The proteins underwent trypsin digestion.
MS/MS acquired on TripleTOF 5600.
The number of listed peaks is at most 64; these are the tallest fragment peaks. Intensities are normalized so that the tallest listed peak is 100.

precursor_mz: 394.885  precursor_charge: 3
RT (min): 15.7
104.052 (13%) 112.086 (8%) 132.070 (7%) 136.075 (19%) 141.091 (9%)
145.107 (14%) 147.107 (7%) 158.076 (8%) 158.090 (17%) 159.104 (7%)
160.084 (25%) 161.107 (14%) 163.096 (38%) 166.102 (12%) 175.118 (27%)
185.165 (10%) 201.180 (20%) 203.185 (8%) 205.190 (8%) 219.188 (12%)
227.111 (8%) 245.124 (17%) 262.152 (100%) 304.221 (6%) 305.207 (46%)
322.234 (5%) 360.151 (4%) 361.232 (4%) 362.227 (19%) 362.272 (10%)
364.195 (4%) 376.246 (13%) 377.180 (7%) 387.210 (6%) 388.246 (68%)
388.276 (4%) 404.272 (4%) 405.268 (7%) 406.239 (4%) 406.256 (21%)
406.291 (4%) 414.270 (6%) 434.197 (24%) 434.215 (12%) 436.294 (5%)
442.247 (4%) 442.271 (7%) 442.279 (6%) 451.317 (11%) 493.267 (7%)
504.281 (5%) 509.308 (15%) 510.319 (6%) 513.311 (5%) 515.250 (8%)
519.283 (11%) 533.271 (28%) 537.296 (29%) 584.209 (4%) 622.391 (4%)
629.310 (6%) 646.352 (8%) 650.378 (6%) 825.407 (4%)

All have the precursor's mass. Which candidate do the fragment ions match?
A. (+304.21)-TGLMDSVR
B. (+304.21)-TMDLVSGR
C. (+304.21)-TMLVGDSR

C ((+304.21)-TMLVGDSR).

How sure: 99%
Assignments: 104.052: M immonium, 112.086: R-NH3 immonium, 158.090: y1-NH3, 175.118: y1, 245.124: y2-NH3, 262.152: y2, 360.151: y3-NH3, 377.180: y3, 406.256: b1, 434.197: y4, 509.308: a2, 515.250: y5-H2O, 519.283: b2-H2O, 533.271: y5, 537.296: b2, 622.391: a3, 646.352: y6, 650.378: b3